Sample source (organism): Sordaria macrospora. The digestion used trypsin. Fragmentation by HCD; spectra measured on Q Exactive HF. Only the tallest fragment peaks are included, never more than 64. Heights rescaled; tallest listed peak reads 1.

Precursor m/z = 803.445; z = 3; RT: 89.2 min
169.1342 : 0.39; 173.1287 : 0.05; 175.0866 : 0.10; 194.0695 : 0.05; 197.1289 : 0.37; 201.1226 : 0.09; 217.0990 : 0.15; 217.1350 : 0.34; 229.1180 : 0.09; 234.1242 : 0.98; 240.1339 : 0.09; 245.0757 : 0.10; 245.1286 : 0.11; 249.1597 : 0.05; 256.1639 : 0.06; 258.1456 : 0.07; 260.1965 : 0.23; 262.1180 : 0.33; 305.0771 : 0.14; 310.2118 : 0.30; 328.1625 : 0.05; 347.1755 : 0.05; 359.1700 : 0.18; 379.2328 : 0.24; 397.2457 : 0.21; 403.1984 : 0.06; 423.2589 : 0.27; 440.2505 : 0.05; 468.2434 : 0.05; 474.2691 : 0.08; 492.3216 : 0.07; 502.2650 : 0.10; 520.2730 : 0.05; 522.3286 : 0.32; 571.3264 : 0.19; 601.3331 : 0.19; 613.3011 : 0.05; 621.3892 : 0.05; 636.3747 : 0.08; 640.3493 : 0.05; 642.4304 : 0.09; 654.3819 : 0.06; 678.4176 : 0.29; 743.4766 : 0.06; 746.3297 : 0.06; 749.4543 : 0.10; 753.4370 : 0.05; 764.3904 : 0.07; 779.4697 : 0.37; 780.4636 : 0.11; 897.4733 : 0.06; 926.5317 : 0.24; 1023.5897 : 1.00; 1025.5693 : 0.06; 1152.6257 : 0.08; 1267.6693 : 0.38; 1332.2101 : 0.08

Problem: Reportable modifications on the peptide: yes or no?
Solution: Nope.

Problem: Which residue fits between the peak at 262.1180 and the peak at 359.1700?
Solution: A residue mass of 97.0528, that of proline (P), matches the observed gap of 97.0520.

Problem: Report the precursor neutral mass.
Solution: 2407.313 Da; that is (m/z − 1.00728) times 3.

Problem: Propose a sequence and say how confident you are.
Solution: NFPVLSIGSLLDEPFTGVVYLK
Confidence: 99%

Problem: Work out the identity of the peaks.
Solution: 1023.5897 y9 | 234.1242 a2 | 169.1342 int. PV-CO | 1267.6693 y11 | 779.4697 y7 | 197.1289 int. PV | 217.1350 int. FP-CO | 262.1180 b2 | 522.3286 y4 | 310.2118 int. PVL | 678.4176 y6 | 423.2589 y3 | 926.5317 y8 | 260.1965 y2 | 397.2457 int. PVLS | 601.3331 int. PFTGVV | 571.3264 b5 | 359.1700 b3 | 245.1286 int. FP | 502.2650 int. PFTGV | 245.0757 int. DE | 229.1180 int. LD | 201.1226 int. LS | 240.1339 int. SIG-H2O | 1152.6257 y10 | 258.1456 int. SIG | 1025.5693 y19^2+ | 897.4733 b9-H2O | 256.1639 int. GVV | 403.1984 int. PFTG | 173.1287 int. LS-CO | 640.3493 b6-H2O | 753.4370 b7-H2O | 621.3892 y5

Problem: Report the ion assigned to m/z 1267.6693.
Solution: The peak at m/z 1267.6693 belongs to y11, i.e. the last 11 residues (DEPFTGVVYLK), charge 1+.